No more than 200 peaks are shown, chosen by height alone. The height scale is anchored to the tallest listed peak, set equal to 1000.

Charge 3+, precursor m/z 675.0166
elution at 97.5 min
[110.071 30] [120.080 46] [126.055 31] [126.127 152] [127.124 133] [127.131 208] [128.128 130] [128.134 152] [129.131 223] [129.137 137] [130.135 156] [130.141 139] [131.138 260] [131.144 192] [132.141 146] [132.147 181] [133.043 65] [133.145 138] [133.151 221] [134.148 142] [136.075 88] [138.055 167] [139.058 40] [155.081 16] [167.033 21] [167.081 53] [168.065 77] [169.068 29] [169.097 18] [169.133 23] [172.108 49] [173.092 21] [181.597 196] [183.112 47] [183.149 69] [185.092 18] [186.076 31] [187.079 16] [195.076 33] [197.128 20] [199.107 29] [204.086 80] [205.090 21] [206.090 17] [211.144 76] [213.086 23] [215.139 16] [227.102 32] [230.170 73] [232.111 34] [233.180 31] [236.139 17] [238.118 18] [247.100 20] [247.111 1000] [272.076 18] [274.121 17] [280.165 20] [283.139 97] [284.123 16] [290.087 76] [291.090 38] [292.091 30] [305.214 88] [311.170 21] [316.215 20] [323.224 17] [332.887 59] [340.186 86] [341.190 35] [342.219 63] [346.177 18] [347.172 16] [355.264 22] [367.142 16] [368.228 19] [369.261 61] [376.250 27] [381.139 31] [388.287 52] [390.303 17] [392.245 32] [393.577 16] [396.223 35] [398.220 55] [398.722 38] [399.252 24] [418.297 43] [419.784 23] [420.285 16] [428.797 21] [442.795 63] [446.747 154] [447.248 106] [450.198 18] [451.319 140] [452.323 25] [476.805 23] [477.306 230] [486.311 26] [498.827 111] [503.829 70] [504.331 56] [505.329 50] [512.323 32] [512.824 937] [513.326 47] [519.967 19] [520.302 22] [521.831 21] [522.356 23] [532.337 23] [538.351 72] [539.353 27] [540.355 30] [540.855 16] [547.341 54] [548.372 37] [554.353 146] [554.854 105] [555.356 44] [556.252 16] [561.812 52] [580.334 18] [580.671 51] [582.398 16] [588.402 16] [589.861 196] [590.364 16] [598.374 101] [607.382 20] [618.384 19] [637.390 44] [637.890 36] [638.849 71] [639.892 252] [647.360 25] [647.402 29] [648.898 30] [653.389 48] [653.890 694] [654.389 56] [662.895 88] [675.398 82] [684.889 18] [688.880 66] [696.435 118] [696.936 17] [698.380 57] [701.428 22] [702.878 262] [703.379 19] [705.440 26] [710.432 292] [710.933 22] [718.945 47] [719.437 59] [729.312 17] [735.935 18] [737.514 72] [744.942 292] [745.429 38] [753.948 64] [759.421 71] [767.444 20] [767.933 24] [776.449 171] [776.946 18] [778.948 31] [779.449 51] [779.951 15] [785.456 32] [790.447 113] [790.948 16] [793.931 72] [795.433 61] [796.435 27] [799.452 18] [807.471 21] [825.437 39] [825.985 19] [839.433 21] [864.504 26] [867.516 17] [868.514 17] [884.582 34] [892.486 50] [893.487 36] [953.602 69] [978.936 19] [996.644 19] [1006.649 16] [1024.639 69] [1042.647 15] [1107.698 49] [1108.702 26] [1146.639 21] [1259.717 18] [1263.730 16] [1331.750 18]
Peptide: [TMTpro]-K[TMTpro]FS[Phospho]APGQLC[Carbamidomethyl]VPM (confidence 99%)
Mods: a TMTpro tag on the N-terminus, a TMTpro tag on K1, phosphorylation on S3 and carbamidomethylation on C9
Calculated monoisotopic mass: 2022.0329 Da
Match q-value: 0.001
Protein match: Serine/threonine-protein kinase WNK1 (Wnk1, P83741)
Position in protein: 2279-2290
Protein's organism: Mus musculus
Precursor neutral mass: 2022.028 Da
Fragment ions: 120.080 = imm(F) | 126.127 = tag reporter | 127.124 = tag reporter | 127.131 = tag reporter | 128.128 = tag reporter | 128.134 = tag reporter | 129.131 = tag reporter | 129.137 = tag reporter | 130.135 = tag reporter | 130.141 = tag reporter | 131.138 = tag reporter | 131.144 = tag reporter | 132.141 = tag reporter | 132.147 = tag reporter | 133.043 = imm(C(cam)) | 133.145 = tag reporter | 133.151 = tag reporter | 134.148 = tag reporter | 155.081 = int(PG) | 169.097 = int(AP) | 169.133 = int(VP-CO) | 197.128 = int(VP) | 247.111 = y2 | 274.121 = int(LC[Carbamidomethyl]) | 283.139 = int(PGQ) | 305.214 = cleaved tag | 346.177 = y3 | 369.261 = b1++ | 396.223 = int(PGQL) | 442.795 = b2++ | 477.306 = b3-H3PO4++ | 512.824 = b4-H3PO4++ | 513.326 = b4-H3PO4++ 13C | 556.252 = int(PGQLC[Carbamidomethyl]) | 561.812 = b4++ | 589.861 = b6-H3PO4++ | 590.364 = b6-H3PO4++ 13C | 638.849 = b6++ | 653.890 = b7-H3PO4++ | 654.389 = b7-H3PO4++ 13C | 702.878 = b7++ | 703.379 = b7++ 13C | 710.432 = b8-H3PO4++ | 710.933 = b8-H3PO4++ 13C | 737.514 = b1 | 759.421 = b8++ | 790.447 = b9-H3PO4++ | 790.948 = b9-H3PO4++ 13C | 839.433 = b9++ | 884.582 = b2 | 953.602 = b3-H3PO4 | 1024.639 = b4-H3PO4

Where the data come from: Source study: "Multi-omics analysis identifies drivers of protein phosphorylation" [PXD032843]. Sample source (organism): Mus musculus. Peptides were generated by digestion with trypsin. The fragments were produced by HCD.